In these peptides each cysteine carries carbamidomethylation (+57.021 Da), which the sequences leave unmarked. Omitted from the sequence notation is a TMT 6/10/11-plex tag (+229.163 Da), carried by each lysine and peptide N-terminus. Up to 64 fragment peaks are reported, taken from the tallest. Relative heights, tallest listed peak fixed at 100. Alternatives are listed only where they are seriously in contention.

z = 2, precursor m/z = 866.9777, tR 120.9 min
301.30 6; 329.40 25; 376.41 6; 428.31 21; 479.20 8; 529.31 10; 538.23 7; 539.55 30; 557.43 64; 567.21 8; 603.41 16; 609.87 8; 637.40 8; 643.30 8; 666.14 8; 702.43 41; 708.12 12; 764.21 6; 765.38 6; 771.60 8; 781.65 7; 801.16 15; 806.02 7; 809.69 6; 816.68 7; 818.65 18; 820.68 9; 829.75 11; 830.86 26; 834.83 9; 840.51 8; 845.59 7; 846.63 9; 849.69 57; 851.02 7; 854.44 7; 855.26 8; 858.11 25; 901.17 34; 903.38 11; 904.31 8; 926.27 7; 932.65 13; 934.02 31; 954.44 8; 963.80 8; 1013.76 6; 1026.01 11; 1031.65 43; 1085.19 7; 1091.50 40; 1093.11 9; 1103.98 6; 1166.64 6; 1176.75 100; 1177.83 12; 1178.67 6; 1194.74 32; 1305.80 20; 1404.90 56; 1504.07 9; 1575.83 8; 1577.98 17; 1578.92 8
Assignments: 702.43: y6, 932.65: y8 +TE, 1176.75: y10 +PF, 1305.80: y11 +E, 1404.90: y12 +V, 329.40: b1 +V, 428.31: b2 +V, 557.43: b3 +E, 1031.65: b7, 1194.74: b8 +Y, 1013.76: b7-H2O, 301.30: a1, 539.55: y5 or b3-H2O, 858.11: prec-H2O²⁺, 1177.83: y10 isotope
Peptide: VVEPFTEYPPLGR (prob. 99%)
Theoretical neutral mass: 1731.9399 Da
Precursor mass error: +0.6 ppm
Explained intensity: 46%
Cleavages seen: 6 of 12
Neutral mass: 1731.941 Da

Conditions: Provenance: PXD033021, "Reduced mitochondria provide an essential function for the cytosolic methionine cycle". Origin (species): Paratrimastix pyriformis. Proteolytic enzyme: trypsin. For these measurements the instrument was Orbitrap Fusion and fragmentation was done by CID. Fragment m/z values are accurate only to about 0.5.